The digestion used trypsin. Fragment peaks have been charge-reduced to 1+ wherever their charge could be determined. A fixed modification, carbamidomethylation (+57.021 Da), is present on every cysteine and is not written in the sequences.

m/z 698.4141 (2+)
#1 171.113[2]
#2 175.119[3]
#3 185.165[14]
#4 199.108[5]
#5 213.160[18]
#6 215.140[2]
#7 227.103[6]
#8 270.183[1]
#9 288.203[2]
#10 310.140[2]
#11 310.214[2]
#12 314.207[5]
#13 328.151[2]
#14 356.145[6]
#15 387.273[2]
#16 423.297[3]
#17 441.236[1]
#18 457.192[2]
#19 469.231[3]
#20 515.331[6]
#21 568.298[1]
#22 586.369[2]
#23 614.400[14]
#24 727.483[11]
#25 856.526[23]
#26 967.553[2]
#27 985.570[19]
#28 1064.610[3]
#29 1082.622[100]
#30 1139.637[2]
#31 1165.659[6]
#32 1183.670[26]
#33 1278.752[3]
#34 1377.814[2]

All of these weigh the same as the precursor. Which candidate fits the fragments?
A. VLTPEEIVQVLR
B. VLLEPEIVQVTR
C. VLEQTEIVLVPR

Answer: A, VLTPEEIVQVLR. Matched b and y ion counts: 12 for A, 3 for B and 3 for C.

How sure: 99%
Ions assigned: 175.12 -> y1; 288.20 -> y2; 387.27 -> y3; 515.33 -> y4; 614.40 -> y5; 727.48 -> y6; 856.53 -> y7; 985.57 -> y8; 1082.62 -> y9; 1183.67 -> y10; 213.16 -> b2; 314.21 -> b3; 967.55 -> y8-18; 1064.61 -> y9-18; 1165.66 -> y10-18; 1278.75 -> y11-18; 185.17 -> a2; 171.11 -> internal TP-28; 199.11 -> internal TP; 215.14 -> internal LT; 227.10 -> internal PE; 310.14 -> internal TPE-18; 328.15 -> internal TPE; 356.15 -> internal PEE; 441.24 -> internal LTPE; 457.19 -> internal TPEE; 469.23 -> internal PEEI; 568.30 -> internal PEEIV